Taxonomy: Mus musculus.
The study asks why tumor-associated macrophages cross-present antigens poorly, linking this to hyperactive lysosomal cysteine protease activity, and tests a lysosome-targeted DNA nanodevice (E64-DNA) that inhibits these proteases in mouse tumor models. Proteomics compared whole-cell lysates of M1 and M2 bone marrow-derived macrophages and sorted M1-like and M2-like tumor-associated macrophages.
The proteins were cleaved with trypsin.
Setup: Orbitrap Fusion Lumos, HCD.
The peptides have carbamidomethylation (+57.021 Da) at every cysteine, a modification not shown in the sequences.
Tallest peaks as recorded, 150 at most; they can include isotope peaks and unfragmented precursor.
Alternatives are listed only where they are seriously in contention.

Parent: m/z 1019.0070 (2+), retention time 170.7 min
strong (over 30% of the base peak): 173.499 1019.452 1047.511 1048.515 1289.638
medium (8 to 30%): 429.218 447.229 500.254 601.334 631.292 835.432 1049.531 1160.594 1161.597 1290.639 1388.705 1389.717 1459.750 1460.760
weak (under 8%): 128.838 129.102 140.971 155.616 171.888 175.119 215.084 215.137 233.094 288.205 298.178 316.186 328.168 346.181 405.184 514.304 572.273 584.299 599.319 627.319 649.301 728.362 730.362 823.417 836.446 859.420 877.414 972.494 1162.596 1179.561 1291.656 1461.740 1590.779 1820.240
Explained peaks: 175.119: y1 +R, 288.205: y2 +L, 514.304: y4 +PE, 601.334: y5 +S, 835.432: y7 +SF, 1047.511: y9 +PD, 1160.594: y10 +L, 1289.638: y11 +E, 1388.705: y12 +V, 1459.750: y13 +A, 730.362: y13++, 1590.779: y14 +M, 233.094: b2 +MT, 346.181: b3 +L, 447.229: b4 +T, 649.301: b6 +MA, 877.414: b8 +VE, 584.299: y5-NH3, 215.084: b2-H2O, 328.168: b3-H2O, 429.218: b4-H2O, 631.292: b6-H2O, 859.420: b8-H2O, 972.494: b9-H2O, 215.137: int(TL), 298.178: int(TLT-H2O), 316.186: int(TLT), 1048.515: y9 isotope, 1161.597: y10 isotope, 1162.596: y10 2nd isotope, 1290.639: y11 isotope, 1389.717: y12 isotope, 1460.760: y13 isotope
Call: MTLTMAVELPDSFSPELR (very strong)
Modifications: none
Chemical formula: C89H145N21O29S2
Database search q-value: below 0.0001
Protein match: Beta-adrenergic receptor kinase 1 (Grk2, Q99MK8)
Order taken from the database: M1-T2, P10-D11, S12-F13, P15-E16